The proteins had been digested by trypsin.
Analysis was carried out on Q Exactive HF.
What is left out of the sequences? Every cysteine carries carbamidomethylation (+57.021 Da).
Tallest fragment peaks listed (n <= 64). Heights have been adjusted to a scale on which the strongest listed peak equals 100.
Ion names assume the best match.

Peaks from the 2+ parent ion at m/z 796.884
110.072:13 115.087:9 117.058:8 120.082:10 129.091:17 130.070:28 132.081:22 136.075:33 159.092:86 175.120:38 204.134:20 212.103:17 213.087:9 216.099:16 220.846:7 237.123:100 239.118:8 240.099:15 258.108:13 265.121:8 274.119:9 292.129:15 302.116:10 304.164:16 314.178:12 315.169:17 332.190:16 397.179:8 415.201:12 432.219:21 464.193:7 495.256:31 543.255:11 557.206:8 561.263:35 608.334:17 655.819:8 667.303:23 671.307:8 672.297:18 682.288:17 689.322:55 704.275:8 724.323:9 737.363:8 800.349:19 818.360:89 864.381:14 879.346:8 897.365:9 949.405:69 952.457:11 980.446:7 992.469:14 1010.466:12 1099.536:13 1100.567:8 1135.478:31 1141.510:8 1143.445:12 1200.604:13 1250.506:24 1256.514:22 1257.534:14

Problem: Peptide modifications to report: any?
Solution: No, none.

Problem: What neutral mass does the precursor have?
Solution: The neutral mass is 1591.753 Da, from (m/z − 1.00728) × 2.

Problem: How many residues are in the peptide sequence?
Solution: A total of 13 residues.

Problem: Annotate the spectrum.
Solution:
237.12 a2
136.08 imm Y
495.26 y4
204.13 y2
608.33 y5
315.17 y3-NH3
332.19 y3
1200.60 y10
1099.54 y9
952.46 y8
120.08 imm F
265.12 b2
655.82 y11-H2O++
737.36 y12-H2O++

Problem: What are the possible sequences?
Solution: TYQTFNTELYQGK
ID confidence: 0.99
Probably co-isolated: IGETHEGASQMDWMEQEQER/3 at m/z 797.67, with y1 175.12, y3 432.22, y4 561.26, b6 667.30, y5 689.32, b7 724.32, y6 818.36, y7 949.41, y8 1135.48, y9 1250.51, b12 1256.51